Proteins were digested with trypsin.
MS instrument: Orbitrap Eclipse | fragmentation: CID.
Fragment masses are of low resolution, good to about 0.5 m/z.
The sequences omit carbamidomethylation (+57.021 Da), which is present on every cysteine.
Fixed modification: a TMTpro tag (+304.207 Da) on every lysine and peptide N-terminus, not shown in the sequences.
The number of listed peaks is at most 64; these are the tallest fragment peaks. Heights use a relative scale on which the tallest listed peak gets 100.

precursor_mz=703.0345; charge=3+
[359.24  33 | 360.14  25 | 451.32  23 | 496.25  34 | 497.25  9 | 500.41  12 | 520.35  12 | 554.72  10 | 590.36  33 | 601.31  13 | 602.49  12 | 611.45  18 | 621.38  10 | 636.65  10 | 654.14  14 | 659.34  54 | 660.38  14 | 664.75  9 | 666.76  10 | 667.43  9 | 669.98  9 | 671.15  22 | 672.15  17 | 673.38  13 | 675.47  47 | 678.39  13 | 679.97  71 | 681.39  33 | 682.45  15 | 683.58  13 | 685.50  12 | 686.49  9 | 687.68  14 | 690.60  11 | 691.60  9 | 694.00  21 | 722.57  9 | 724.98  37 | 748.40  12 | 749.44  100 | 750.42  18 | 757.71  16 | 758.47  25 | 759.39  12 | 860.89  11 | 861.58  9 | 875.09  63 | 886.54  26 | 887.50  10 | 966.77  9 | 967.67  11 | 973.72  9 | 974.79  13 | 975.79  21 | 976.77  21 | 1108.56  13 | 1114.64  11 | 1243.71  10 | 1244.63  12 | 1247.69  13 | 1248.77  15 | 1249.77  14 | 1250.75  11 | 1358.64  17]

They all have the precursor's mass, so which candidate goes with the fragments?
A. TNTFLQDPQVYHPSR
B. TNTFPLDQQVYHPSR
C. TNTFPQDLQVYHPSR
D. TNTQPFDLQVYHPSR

Best fit: D
Matched b and y ions: 10 for A, 10 for B, 13 for C and 15 for D.

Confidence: 99%
Matched peaks:
y3	359.24
y4	496.25
y4 13C	497.25
y8++	500.41
b2	520.35
b7++	554.72
b8++	611.45
b3	621.38
y5	659.34
y5 13C	660.38
b9++	675.47
y11++	679.97
b10++	724.98
b4	749.44
b4 13C	750.42
y6	758.47
y6 13C	759.39
b12++	875.09
y7	886.54
y7 13C	887.50
b7	1108.56
y9	1114.64
y10-NH3	1244.63
y11	1358.64